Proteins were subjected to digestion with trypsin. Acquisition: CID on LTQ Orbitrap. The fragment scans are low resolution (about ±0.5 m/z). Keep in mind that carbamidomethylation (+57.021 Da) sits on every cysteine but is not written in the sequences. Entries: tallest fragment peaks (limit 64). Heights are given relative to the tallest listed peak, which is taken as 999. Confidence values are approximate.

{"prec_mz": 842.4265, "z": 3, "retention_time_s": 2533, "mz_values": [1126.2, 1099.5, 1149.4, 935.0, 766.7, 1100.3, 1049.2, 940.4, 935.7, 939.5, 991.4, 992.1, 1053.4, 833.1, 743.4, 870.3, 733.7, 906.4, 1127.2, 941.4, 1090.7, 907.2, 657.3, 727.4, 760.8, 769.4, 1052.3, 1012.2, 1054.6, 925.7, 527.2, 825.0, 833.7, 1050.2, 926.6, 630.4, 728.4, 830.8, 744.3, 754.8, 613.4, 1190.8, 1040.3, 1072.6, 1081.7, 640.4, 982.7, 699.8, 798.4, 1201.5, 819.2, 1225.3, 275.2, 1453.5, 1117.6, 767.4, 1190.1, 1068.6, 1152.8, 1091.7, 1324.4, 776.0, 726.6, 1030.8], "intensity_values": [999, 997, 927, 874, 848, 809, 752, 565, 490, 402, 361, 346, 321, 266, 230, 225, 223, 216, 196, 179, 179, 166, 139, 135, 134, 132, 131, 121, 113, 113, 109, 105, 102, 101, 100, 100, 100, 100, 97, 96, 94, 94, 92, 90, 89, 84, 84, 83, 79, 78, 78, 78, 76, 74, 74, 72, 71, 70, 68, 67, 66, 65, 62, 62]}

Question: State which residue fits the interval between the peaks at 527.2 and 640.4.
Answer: A gap of 113.2 fits leucine or isoleucine (L/I), residue mass 113.1.

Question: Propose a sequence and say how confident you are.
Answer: DIVTDLGFNHIVETTTEIHDQK
Confidence in the match: very high
Other candidates: none close

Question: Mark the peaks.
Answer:
275.2	y2
527.2	y4
613.4	b11^2+
640.4	y5
657.3	b6
699.8	y18^3+
727.4	b13^2+
733.7	y19^3+
766.7	y20^3+
769.4	y6
776.0	y13^2+
833.1	y14^2+
870.3	y7
906.4	y15^2+
935.0	y16^2+
982.7	y17-H2O^2+
991.4	y17^2+
1049.2	y18^2+
1068.6	b19^2+
1072.6	y9
1090.7	y19-H2O^2+
1099.5	y19^2+
1126.2	b20^2+
1149.4	y20^2+
1190.1	b21^2+
1201.5	y10

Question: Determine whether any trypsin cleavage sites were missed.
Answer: Zero.

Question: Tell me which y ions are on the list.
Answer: y2, y4, y5, y6, y7, y9, y10, y13, y14, y15, y16, y17, y18, y19 and y20.

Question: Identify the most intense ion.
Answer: m/z 1126.2 represents b20^2+, namely the first 20 residues (DIVTDLGFNHIVETTTEIHD), charge 2+.

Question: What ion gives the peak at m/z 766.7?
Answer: The ion y20^3+ gives the peak at m/z 766.7; it corresponds to the last 20 residues (VTDLGFNHIVETTTEIHDQK), charge 3+.